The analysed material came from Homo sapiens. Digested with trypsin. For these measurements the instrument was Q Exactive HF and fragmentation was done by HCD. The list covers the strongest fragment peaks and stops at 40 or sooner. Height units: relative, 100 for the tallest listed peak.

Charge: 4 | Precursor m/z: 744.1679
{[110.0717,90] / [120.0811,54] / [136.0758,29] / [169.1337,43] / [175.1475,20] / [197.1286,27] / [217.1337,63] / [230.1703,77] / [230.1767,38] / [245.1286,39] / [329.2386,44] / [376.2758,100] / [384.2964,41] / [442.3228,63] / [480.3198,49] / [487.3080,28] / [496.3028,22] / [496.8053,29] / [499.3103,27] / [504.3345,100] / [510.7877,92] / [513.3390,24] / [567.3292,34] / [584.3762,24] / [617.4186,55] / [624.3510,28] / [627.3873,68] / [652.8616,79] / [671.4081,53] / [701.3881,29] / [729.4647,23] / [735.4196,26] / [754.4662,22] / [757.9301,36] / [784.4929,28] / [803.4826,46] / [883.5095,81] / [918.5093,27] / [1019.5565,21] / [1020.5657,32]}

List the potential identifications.
(tmt)-VIPSQEHLNGPLPVPFTN(deam)GEIQK(tmt) [99%]

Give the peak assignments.
110.0717 → Imm-H
120.0811 → Imm-F
169.1337 → internal-PV-CO
197.1286 → internal-PV
217.1337 → internal-PF-CO
230.1703 → tag ion
245.1286 → internal-PF
329.2386 → b(1)
376.2758 → y(1)
442.3228 → b(2)
487.3080 → y(2)-NH3
504.3345 → y(2)
510.7877 → b(7)^2
567.3292 → b(8)^2
617.4186 → y(3)
624.3510 → b(9)^2
652.8616 → b(10)^2
701.3881 → b(11)^2
754.4662 → b(5)
757.9301 → b(12)^2
803.4826 → y(5)
883.5095 → b(6)
918.5093 → y(6)
1019.5565 → y(7)
1020.5657 → b(7)

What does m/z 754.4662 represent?
m/z 754.4662 is due to b(5), that is, the first 5 residues (VIPSQ), charge 1+.

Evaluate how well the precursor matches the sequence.
With a calculated m/z of 744.1667, the error comes to +1.6 ppm.

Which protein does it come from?
Na(+)/H(+) exchange regulatory cofactor NHE-RF1 (NHERF1, O14745), residues 244 to 266.